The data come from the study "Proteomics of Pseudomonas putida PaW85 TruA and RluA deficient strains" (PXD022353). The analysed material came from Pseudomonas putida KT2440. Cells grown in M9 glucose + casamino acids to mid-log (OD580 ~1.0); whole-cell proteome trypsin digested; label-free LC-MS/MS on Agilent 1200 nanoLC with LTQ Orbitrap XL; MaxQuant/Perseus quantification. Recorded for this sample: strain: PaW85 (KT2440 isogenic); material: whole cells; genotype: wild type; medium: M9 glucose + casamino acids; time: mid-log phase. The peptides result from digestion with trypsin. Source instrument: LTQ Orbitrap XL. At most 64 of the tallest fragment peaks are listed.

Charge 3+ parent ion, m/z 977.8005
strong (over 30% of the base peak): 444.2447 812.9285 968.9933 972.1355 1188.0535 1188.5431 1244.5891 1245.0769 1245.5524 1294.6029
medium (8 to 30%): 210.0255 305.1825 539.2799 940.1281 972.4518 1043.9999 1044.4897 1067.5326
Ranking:
  DTKVIC(cam)QGFTGSQGTFHSEQAIAYGTK	0.90
Molecular formula: C127H195N35O43S
Calculated monoisotopic mass: 2930.3869 Da
Explained intensity: 53%
Bond coverage: 7 of 26
Protein: Succinate--CoA ligase [ADP-forming] subunit alpha (sucD, Q88FB3)
Observed mass: 2930.380 Da
Assigned peaks:
305.1825 y3 +GTK
539.2799 y5 +AY
1067.5326 y10
1043.9999 y20(2+)
1188.0535 y22(2+) +C(cam)Q
1244.5891 y23(2+) +I
444.2447 b4
1294.6029 b12
1188.5431 b22-17(2+)
972.1355 p-17(3+)